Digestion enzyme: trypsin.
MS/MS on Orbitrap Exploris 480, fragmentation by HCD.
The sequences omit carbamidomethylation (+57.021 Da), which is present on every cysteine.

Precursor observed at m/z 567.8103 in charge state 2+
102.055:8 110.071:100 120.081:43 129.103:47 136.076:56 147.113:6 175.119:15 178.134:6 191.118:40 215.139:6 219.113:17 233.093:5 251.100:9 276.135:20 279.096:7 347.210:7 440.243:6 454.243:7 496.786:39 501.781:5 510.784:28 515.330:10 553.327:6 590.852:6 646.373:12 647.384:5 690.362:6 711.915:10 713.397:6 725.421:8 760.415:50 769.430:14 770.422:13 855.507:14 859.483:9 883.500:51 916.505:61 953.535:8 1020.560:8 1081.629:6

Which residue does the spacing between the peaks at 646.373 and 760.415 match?
Subtraction gives 114.042, which matches the residue mass of asparagine (N) (114.043).

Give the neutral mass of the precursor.
Using (m/z − 1.00728) × 2, the mass is 1133.606 Da.

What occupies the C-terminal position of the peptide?
Residue: arginine (R).

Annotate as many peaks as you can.
175.119 [y1] | 515.330 [y4] | 646.373 [y5] | 760.415 [y6] | 859.483 [y7] | 916.505 [y8] | 219.113 [b2] | 276.135 [b3] | 191.118 [a2] | 120.081 [imm F]

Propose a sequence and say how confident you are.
{"AFGVNMQIVR": "99%"}

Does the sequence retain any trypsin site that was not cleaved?
Missed sites: 0.

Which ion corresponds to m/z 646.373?
The ion y5 gives the peak at m/z 646.373; it corresponds to the last 5 residues (MQIVR), charge 1+.

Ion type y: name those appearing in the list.
y1, y4, y5, y6, y7 and y8.

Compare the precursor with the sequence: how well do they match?
With a calculated m/z of 567.8081, the error comes to +4.0 ppm.